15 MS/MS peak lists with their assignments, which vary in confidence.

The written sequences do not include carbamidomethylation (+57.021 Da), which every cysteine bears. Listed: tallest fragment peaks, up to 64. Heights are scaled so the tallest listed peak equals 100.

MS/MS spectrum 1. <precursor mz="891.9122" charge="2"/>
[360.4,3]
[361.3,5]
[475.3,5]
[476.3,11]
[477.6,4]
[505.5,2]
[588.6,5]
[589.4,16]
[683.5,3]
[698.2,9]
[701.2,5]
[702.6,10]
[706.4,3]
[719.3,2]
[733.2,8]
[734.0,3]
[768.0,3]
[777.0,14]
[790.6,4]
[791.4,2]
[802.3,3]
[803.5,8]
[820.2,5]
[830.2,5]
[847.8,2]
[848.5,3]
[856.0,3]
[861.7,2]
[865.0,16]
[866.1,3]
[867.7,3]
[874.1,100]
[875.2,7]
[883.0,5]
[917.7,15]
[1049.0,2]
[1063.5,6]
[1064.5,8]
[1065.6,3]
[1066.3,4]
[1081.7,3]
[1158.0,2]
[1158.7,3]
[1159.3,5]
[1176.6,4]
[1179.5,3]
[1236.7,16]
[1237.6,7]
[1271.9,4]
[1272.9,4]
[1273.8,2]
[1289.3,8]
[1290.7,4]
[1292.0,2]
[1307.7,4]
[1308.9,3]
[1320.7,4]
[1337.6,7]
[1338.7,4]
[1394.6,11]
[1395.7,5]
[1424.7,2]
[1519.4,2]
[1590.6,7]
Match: ETSAGTGDFNTLLDN[Deamidated]AR
Confidence: probable
Mass error: +1.7 ppm; Cleavages seen: 11 of 16; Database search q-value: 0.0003
Annotation:
- 476.3: y4
- 589.4: y5
- 698.2: y13²⁺
- 701.2: b8-H2O
- 702.6: y6
- 719.3: b8
- 777.0: y15²⁺
- 803.5: y7
- 848.5: b9-H2O
- 883.0: p-H2O²⁺
- 917.7: y8
- 1063.5: b11-H2O
- 1064.5: y9 or b11-NH3
- 1081.7: b11
- 1176.6: b12-H2O
- 1179.5: y10
- 1236.7: y11
- 1237.6: y11 M+1
- 1290.7: b13-NH3
- 1307.7: b13
- 1308.9: b13 M+1
- 1320.7: y12-NH3
- 1337.6: y12
- 1338.7: y12 M+1
- 1394.6: y13
- 1395.7: y13 M+1

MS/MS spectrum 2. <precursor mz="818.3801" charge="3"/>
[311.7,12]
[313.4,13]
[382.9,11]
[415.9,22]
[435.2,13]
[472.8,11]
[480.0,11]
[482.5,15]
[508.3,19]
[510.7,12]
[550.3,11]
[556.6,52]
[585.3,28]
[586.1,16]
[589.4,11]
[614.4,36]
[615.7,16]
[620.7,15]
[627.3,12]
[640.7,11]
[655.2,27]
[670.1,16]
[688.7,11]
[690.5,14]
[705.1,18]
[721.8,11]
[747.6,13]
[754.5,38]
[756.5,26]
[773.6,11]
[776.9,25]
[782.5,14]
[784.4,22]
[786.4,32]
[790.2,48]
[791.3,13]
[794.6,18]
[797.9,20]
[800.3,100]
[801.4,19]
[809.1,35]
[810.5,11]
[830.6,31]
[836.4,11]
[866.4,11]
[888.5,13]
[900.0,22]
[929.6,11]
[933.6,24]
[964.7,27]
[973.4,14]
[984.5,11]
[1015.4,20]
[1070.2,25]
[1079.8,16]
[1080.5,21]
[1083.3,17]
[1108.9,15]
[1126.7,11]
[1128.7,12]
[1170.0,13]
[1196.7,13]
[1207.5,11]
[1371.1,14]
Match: no peptide assigned

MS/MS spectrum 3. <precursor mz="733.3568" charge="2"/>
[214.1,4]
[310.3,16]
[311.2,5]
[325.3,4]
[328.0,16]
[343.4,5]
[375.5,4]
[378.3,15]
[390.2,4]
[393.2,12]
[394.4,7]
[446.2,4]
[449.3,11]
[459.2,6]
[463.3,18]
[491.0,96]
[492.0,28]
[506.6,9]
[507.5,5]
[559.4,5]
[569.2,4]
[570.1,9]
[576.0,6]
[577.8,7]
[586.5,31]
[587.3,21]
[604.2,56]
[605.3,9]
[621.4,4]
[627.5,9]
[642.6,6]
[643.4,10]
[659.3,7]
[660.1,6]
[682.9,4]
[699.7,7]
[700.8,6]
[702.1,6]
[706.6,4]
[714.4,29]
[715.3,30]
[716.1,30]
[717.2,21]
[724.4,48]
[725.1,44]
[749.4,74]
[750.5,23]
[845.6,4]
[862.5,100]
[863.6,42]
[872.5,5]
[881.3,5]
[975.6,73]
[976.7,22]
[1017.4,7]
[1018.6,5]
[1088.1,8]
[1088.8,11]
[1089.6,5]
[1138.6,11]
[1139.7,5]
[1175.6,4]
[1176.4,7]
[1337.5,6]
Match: [Formyl]-GQNYIIYHASSGK
Confidence: favoured
Annotation:
- 214.1: b2
- 310.3: b3-H2O
- 328.0: b3
- 378.3: y4
- 449.3: y5
- 463.3: a4
- 491.0: b4
- 492.0: b4 M+1
- 569.2: y6-NH3
- 570.1: y10²⁺
- 586.5: y6
- 604.2: b5
- 605.3: b5 M+1
- 724.4: p-H2O²⁺
- 749.4: y7
- 750.5: y7 M+1
- 862.5: y8
- 863.6: y8 M+1
- 975.6: y9
- 976.7: y9 M+1
- 1017.4: b8
- 1018.6: b8 M+1
- 1138.6: y10
- 1139.7: y10 M+1
- 1175.6: b10

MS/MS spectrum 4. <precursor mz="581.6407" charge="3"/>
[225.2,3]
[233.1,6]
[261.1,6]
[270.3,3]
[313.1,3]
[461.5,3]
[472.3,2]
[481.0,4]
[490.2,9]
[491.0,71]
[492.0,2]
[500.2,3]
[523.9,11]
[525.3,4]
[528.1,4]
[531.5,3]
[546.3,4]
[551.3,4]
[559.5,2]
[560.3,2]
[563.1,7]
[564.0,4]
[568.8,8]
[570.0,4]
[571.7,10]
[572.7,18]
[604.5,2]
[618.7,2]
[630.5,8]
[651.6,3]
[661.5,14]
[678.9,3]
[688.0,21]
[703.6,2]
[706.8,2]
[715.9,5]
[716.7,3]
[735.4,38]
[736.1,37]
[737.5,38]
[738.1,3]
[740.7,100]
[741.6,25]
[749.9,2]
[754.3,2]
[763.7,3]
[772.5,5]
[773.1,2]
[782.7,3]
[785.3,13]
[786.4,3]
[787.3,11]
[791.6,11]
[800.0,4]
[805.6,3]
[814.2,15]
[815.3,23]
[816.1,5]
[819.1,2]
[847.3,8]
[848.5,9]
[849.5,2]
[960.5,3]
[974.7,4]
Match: IGVVDTGIAYNHN[Deamidated]ALGK
Confidence: uncertain
Other candidates: IGVVDTGIAYN[Deamidated]HNALGK - outside chance
Annotation, taking the likeliest candidate:
- 270.3: b3
- 551.3: y10²⁺
- 630.5: y12²⁺
- 688.0: y13²⁺
- 737.5: y14²⁺
- 754.3: y7
- 787.3: y15²⁺
- 815.3: y16²⁺

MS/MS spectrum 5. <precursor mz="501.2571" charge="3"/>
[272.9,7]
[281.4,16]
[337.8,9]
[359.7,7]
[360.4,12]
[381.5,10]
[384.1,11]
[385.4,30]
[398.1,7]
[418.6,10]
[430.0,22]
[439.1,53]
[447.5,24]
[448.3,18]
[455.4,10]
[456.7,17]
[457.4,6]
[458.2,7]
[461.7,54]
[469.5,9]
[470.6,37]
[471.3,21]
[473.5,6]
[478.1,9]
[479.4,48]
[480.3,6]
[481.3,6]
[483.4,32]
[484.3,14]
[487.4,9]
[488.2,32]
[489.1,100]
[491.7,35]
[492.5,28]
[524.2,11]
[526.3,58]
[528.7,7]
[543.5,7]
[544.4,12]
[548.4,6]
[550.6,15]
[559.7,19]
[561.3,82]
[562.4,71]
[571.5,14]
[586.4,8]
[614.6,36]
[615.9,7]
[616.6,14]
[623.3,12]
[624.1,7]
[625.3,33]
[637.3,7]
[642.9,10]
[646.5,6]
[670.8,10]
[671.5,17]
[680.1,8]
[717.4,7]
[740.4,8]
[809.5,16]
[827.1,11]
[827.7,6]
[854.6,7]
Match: AAIQAAVDSIN[Deamidated]SGQR
Confidence: favoured
Other candidates: AAIQAAVDSINSGQ[Deamidated]R - outside chance
Annotation, taking the likeliest candidate:
- 360.4: y3
- 384.1: b4
- 439.1: y8²⁺
- 447.5: y4
- 455.4: b5
- 470.6: b10²⁺
- 489.1: y9²⁺
- 524.2: y10²⁺
- 526.3: b6
- 625.3: b7
- 740.4: b8
- 827.7: b9

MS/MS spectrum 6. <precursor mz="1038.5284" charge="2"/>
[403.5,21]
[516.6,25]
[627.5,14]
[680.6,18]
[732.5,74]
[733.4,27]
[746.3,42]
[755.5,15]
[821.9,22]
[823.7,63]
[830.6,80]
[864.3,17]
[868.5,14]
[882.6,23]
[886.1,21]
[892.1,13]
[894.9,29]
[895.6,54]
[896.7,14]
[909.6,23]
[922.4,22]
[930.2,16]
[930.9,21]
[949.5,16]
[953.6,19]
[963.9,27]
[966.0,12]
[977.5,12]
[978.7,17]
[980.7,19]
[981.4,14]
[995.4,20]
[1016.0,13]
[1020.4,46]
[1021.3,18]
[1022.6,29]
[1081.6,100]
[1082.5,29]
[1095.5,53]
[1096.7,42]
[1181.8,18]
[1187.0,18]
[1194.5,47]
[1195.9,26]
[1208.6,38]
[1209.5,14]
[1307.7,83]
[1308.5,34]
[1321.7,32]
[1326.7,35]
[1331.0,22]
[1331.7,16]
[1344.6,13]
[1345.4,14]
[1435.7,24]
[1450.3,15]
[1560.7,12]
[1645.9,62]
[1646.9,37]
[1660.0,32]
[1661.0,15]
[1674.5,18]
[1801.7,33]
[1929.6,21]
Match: unknown

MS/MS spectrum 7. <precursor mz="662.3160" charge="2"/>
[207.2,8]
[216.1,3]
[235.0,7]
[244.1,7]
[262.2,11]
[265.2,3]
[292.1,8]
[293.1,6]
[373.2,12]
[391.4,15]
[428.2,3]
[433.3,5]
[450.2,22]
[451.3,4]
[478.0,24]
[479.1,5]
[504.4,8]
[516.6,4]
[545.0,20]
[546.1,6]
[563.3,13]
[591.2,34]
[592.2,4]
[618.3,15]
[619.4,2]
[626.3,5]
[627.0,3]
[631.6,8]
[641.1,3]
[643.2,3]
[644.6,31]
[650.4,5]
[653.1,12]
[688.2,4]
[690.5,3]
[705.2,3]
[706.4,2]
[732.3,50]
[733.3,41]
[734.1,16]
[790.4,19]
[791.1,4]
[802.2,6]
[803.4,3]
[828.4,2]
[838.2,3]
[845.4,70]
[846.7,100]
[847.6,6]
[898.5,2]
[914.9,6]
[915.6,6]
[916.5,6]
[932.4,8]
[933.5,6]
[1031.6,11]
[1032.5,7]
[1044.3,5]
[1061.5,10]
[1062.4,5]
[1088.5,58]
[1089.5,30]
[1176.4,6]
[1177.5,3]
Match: AYGWLN[Deamidated]NIEDK
Confidence: probable
Other candidates: AYGWLNN[Deamidated]IEDK - outside chance
Mass error: +2.4 ppm; Cleavages seen: 8 of 10; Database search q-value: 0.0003
Annotation, taking the likeliest candidate:
- 207.2: a2
- 235.0: b2
- 244.1: y2-H2O
- 262.2: y2
- 292.1: b3
- 373.2: y3-H2O
- 391.4: y3
- 450.2: a4
- 478.0: b4
- 479.1: b4 M+1
- 504.4: y4
- 563.3: a5
- 591.2: b5
- 592.2: b5 M+1
- 618.3: y5
- 619.4: y5 M+1
- 653.1: p-H2O²⁺
- 688.2: b6-H2O
- 733.3: y6
- 802.2: b7-H2O
- 828.4: y7-H2O
- 846.7: y7
- 847.6: y7 M+1
- 915.6: b8-H2O
- 1089.5: y9

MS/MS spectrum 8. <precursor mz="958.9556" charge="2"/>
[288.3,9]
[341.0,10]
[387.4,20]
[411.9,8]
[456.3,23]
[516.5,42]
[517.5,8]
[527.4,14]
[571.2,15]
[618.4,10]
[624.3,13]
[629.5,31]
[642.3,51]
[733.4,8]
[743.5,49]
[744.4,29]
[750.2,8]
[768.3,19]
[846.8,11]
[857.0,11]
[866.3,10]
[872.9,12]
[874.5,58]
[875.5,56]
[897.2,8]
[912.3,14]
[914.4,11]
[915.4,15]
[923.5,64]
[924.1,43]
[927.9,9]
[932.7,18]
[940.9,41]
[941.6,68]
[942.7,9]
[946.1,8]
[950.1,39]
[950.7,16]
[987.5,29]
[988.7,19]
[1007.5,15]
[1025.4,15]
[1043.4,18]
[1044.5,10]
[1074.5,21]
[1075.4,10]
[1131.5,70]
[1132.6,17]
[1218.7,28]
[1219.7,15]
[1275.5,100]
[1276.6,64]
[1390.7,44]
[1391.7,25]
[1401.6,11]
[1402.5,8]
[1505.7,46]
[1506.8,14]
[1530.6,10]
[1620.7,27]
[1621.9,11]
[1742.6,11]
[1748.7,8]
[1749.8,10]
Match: APGADDN[Deamidated]GSGSLMNLEVLR
Confidence: secure
Mass error: +1.1 ppm; Cleavages seen: 17 of 18; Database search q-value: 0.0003
Annotation:
- 288.3: y2
- 387.4: y3
- 516.5: y4
- 517.5: y4 M+1
- 527.4: b6
- 624.3: b7-H2O
- 629.5: y5
- 642.3: b7
- 743.5: y6
- 744.4: y6 M+1
- 768.3: b9-H2O
- 874.5: y7
- 912.3: b11-H2O
- 923.5: y18²⁺
- 950.1: p-H2O²⁺
- 987.5: y8
- 988.7: y8 M+1
- 1025.4: b12-H2O
- 1043.4: b12
- 1044.5: b12 M+1
- 1074.5: y9
- 1075.4: y9 M+1
- 1131.5: y10
- 1132.6: y10 M+1
- 1218.7: y11
- 1219.7: y11 M+1
- 1275.5: y12
- 1276.6: y12 M+1
- 1390.7: y13
- 1391.7: y13 M+1
- 1401.6: b15
- 1402.5: b15 M+1
- 1505.7: y14
- 1506.8: y14 M+1
- 1530.6: b16
- 1620.7: y15
- 1621.9: y15 M+1
- 1742.6: b18
- 1748.7: y17
- 1749.8: y17 M+1

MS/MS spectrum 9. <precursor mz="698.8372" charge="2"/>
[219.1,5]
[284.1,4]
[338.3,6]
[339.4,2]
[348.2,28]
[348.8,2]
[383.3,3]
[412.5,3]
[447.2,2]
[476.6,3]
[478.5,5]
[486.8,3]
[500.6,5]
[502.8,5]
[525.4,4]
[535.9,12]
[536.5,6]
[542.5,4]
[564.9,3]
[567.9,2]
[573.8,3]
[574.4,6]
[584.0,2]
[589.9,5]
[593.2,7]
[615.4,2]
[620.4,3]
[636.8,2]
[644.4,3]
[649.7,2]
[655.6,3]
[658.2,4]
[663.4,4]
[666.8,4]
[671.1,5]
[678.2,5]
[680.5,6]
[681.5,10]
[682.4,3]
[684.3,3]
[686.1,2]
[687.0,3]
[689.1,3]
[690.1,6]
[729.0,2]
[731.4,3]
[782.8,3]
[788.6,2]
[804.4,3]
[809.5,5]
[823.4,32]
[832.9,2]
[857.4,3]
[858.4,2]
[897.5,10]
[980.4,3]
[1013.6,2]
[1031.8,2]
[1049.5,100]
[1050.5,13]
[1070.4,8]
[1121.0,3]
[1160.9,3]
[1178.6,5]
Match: M[Oxidation]AEPEPPEPE[Methyl]LK
Confidence: probable
Mass error: +0.5 ppm; Cleavages seen: 4 of 11; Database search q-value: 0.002
Annotation:
- 219.1: b2
- 348.2: b3
- 574.4: b5
- 823.4: y7
- 897.5: b8
- 1049.5: y9
- 1050.5: y9 M+1
- 1178.6: y10

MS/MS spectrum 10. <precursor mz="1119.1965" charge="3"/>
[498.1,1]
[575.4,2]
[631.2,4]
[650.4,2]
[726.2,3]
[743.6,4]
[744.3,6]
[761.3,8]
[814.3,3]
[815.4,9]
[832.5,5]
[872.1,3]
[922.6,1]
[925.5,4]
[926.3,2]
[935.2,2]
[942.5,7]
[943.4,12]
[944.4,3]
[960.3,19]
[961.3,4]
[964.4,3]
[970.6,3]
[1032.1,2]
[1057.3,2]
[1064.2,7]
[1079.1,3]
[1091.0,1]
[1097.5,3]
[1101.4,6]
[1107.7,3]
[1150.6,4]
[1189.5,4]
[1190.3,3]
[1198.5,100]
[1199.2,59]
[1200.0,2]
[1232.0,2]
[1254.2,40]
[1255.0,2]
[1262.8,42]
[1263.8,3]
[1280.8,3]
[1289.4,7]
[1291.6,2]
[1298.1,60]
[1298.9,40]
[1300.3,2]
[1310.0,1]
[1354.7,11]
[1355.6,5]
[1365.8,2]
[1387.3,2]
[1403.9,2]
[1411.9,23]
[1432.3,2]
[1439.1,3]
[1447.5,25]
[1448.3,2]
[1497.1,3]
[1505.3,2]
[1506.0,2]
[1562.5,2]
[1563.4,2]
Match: FDTVANLAQPGDWVVIELGHNDGGSLSTDN[Deamidated]GR
Confidence: probable
Mass error: -2.3 ppm; Cleavages seen: 9 of 31; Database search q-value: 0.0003
Annotation:
- 631.2: b6-NH3
- 744.3: b7-NH3
- 761.3: b7
- 815.4: y16²⁺ or b8-NH3
- 832.5: b8
- 872.1: y17²⁺
- 942.5: b9-H2O
- 943.4: b9-NH3
- 944.4: b9-NH3 M+1
- 960.3: b9
- 961.3: b9 M+1
- 964.4: y10
- 1057.3: b10
- 1097.5: b11-NH3
- 1198.5: y23²⁺
- 1262.8: y24²⁺
- 1298.1: y25²⁺
- 1354.7: y26²⁺
- 1411.9: y27²⁺
- 1447.5: y28²⁺ or b28²⁺
- 1505.3: b29²⁺

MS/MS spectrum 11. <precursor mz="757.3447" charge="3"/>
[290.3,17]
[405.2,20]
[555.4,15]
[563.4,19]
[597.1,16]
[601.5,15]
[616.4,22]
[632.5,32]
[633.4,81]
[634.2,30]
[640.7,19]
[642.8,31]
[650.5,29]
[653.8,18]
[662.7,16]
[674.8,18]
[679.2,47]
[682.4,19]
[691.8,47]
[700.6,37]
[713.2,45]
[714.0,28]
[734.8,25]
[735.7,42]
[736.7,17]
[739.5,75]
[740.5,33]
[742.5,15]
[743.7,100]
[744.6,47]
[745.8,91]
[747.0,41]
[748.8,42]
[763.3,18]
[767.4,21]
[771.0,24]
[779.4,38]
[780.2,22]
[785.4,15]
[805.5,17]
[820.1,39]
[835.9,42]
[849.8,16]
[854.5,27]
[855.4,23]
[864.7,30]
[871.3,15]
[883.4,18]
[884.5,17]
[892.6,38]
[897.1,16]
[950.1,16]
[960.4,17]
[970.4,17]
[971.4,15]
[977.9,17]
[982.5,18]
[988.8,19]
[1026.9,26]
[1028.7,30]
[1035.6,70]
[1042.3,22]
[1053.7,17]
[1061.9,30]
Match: SLDGLNLASVDEM[Oxidation]YINNN[Deamidated]DR
Confidence: uncertain
Other candidates: SLDGLNLASVDEM[Oxidation]YIN[Deamidated]NNDR - outside chance; SLDGLNLASVDEM[Oxidation]YINN[Deamidated]NDR - outside chance; SLDGLN[Deamidated]LASVDEM[Oxidation]YINNNDR - outside chance
Annotation, taking the likeliest candidate:
- 290.3: y2
- 405.2: y3
- 633.4: y5
- 700.6: y11²⁺
- 713.2: b7
- 743.7: y12²⁺
- 763.3: b14²⁺
- 767.4: b8-NH3
- 779.4: y13²⁺
- 835.9: y14²⁺
- 854.5: b9-NH3
- 871.3: b9
- 892.6: y15²⁺
- 970.4: b10
- 977.9: y17²⁺
- 1035.6: y18²⁺

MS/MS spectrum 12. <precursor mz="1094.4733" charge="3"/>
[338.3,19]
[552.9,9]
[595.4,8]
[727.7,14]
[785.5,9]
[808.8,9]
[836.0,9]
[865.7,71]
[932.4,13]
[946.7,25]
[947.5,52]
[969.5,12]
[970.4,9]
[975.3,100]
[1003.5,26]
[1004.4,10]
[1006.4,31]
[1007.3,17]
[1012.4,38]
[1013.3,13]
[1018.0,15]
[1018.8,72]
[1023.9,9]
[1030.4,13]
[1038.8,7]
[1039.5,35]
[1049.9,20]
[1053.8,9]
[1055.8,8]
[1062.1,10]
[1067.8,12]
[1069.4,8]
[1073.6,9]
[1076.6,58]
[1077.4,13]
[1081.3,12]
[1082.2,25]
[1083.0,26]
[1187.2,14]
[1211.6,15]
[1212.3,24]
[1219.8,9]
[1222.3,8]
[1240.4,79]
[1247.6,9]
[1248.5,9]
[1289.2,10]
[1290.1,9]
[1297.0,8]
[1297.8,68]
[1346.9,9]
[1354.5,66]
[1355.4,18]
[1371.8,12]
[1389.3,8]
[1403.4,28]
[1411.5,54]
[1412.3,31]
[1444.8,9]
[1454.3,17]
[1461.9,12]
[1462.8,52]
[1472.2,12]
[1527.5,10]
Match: DIETNNN[Deamidated]GPFTALYNYM[Oxidation]N[Deamidated]SGHVQTEDYR
Confidence: outside chance
Other candidates: DIETN[Deamidated]NNGPFTALYNYM[Oxidation]N[Deamidated]SGHVQTEDYR - outside chance; DIETNNN[Deamidated]GPFTALYNYM[Oxidation]NSGHVQ[Deamidated]TEDYR - outside chance; DIETN[Deamidated]NNGPFTALYNYM[Oxidation]NSGHVQ[Deamidated]TEDYR - outside chance
Annotation, taking the likeliest candidate:
- 338.3: y2
- 552.9: y9²⁺
- 808.8: y13²⁺ or y20³⁺
- 865.7: y14²⁺ or y22³⁺
- 947.5: y15²⁺
- 1018.8: y26³⁺
- 1030.4: y8-NH3 or y17-H2O²⁺
- 1039.5: y17²⁺
- 1212.3: y20²⁺
- 1240.4: y21²⁺
- 1247.6: a12
- 1297.8: y22²⁺
- 1462.8: y25²⁺
- 1527.5: y26²⁺

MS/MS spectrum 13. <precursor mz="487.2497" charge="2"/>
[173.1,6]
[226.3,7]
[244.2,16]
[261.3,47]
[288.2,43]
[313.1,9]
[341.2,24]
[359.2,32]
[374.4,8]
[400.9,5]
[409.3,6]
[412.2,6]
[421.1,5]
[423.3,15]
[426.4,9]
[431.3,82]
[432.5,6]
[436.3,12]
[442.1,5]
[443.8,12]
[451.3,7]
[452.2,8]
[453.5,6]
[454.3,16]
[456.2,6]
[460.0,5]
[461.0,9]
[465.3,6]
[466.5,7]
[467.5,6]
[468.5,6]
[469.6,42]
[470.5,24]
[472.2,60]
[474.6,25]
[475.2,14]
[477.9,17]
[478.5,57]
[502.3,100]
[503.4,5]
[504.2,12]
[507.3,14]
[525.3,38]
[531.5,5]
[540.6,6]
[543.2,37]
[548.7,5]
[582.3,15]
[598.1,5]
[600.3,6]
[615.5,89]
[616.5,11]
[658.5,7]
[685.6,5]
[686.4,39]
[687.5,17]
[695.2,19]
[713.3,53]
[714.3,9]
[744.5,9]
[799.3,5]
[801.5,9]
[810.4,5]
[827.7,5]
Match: N[Deamidated]GGELAGINK
Confidence: secure
Mass error: -2.9 ppm; Cleavages seen: 7 of 9; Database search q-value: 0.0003
Annotation:
- 173.1: b2
- 244.2: y2-NH3
- 261.3: y2
- 341.2: b4-H2O
- 359.2: b4
- 374.4: y3
- 431.3: y4
- 432.5: y4 M+1
- 454.3: b5-H2O
- 472.2: b5
- 478.5: p-H2O²⁺
- 502.3: y5
- 503.4: y5 M+1
- 525.3: b6-H2O
- 543.2: b6
- 582.3: b7-H2O
- 600.3: b7
- 615.5: y6
- 616.5: y6 M+1
- 713.3: b8
- 714.3: b8 M+1
- 744.5: y7
- 801.5: y8
- 810.4: b9-NH3

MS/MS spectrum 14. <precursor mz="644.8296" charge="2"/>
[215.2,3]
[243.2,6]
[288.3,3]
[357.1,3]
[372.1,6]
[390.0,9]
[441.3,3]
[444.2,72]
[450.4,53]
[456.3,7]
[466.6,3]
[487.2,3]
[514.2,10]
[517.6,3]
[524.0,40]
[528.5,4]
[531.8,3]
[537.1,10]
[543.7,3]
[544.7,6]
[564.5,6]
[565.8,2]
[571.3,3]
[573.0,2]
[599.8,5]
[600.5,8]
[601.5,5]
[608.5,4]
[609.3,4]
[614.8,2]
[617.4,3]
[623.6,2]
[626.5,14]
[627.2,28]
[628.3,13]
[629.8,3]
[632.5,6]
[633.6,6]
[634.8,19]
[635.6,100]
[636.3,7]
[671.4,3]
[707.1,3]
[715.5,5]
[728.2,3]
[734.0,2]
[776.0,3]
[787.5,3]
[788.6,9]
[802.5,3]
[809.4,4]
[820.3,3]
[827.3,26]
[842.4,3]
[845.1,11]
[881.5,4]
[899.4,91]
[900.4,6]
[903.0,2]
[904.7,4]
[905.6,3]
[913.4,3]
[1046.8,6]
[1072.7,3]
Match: Q[Deamidated]LFPSDGVPTAR
Confidence: secure
Mass error: -1.0 ppm; Cleavages seen: 5 of 11; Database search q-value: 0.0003
Annotation:
- 215.2: a2
- 243.2: b2
- 372.1: b3-H2O
- 390.0: b3
- 444.2: y4
- 450.4: y9²⁺
- 487.2: b4
- 524.0: y10²⁺
- 600.5: y6
- 635.6: p-H2O²⁺
- 671.4: b6-H2O
- 728.2: b7-H2O
- 802.5: y8
- 827.3: b8-H2O
- 845.1: b8
- 881.5: y9-H2O
- 899.4: y9
- 900.4: y9 M+1

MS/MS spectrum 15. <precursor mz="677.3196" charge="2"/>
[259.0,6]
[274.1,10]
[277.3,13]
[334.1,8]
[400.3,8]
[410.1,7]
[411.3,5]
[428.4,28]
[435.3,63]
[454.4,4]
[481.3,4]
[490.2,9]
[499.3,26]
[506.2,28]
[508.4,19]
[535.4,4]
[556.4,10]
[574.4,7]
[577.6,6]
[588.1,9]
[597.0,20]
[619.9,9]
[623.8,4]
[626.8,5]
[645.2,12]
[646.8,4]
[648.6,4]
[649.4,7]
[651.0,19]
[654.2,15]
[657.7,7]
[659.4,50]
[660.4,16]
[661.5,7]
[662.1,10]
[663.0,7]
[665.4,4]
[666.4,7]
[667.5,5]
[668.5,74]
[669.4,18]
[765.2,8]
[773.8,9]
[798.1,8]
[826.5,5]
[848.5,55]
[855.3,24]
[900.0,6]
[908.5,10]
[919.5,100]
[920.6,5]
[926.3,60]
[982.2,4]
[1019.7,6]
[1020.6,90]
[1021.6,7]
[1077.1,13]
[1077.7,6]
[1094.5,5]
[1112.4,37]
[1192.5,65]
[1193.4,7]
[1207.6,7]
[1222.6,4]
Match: KIWAGEYATGDE[Methyl]
Confidence: probable
Mass error: -0.1 ppm; Cleavages seen: 9 of 11; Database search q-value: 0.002
Annotation:
- 259.0: y2-H2O
- 277.3: y2
- 334.1: y3
- 400.3: a3
- 410.1: b3-H2O
- 428.4: b3
- 435.3: y4
- 481.3: b4-H2O
- 499.3: b4
- 506.2: y5
- 556.4: b5
- 597.0: b11²⁺
- 668.5: p-H2O²⁺
- 798.1: y7
- 848.5: b7
- 855.3: y8
- 908.5: y9-H2O
- 919.5: b8
- 920.6: b8 M+1
- 926.3: y9
- 1020.6: b9
- 1021.6: b9 M+1
- 1077.7: b10
- 1094.5: y10-H2O
- 1112.4: y10
- 1192.5: b11
- 1193.4: b11 M+1
- 1207.6: y11-H2O

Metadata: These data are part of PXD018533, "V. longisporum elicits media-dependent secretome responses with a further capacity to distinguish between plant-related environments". Species sampled: Verticillium longisporum. The study compares the secreted proteins (exoproteome) of the vascular plant pathogen Verticillium longisporum grown in different media, including non-plant media, pectin-rich simulated xylem medium and xylem sap extracted from Brassica napus. Pre-grown mycelium was shifted into each medium for four days, and supernatant proteins were analysed by gel-based label-free LC-MS/MS. Recorded for this sample: strain: Vl43; material: culture supernatant (exoproteome); medium: simulated xylem medium; time: 4 days in test medium after 4 days pre-culture. For digestion, trypsin was used. The peptide ions were fragmented by CID; the mass spectrometer was LTQ Orbitrap Velos. Fragment masses are of low resolution, good to about 0.5 m/z.